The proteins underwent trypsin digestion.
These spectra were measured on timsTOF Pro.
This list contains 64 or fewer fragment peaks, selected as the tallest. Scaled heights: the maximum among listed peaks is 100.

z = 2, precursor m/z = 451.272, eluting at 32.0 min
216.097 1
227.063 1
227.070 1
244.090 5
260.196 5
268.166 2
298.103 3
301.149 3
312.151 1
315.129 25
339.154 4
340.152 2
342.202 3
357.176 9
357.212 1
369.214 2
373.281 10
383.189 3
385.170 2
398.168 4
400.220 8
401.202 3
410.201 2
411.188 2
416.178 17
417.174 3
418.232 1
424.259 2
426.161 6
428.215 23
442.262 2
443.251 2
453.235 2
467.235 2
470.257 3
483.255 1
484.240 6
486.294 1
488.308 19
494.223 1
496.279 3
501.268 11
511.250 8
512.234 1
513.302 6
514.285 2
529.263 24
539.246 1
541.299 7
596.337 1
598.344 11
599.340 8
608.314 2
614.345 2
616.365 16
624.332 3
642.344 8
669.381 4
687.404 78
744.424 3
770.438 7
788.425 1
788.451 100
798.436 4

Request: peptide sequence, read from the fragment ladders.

Precursor at m/z 451.272 and 2+, hence neutral mass 900.529 Da.

y series, read from the C-terminus, beginning at water plus a proton (19.018):
y2 260.196: +241.178 = a gap that may be K + L/I (this step gives no order)
y3 373.281: +113.085 = L/I
y4 488.308: +115.027 = D
y5 616.365: +128.057 = Q
y6 687.404: +71.039 = A
y7 788.451: +101.047 = T
From the end of the y ladder to the whole peptide (MH+): 113.09 = L/I

b series, reading in from the N-terminus, initial value a proton (1.007):
b(n) 529.263: +528.256 = a gap (residues unknown)
b(n) 642.344: +113.081 = L/I
From: last b ion; to: whole peptide (MH+ - H2O); difference: 241.18 = a gap that may be K + L/I (this step gives no order)

That gives LTAQDL[241.178]; these steps do not settle the rest. Any L could be I.

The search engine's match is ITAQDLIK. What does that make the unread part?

IK weighs 241.179, for the gap of 241.178.
Calculated mass 900.528 Da; observed 900.529 Da.

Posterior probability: 99%
Ions assigned:
- internal QD-CO, 216.097
- internal QD, 244.090
- y2, 260.196
- b3-H2O, 268.166
- internal TAQ, 301.149
- internal AQD, 315.129
- internal DLI, 342.202
- internal QDL, 357.176
- y3, 373.281
- internal TAQD, 416.178
- internal AQDL, 428.215
- precursor-H2O^2, 442.262
- internal QDLI, 470.257
- y4, 488.308
- a5, 501.268
- b5-H2O, 511.250
- b5-NH3, 512.234
- b5, 529.263
- y5-NH3, 599.340
- y5, 616.365
- b6-H2O, 624.332
- b6, 642.344
- y6, 687.404
- y7-H2O, 770.438
- y7, 788.451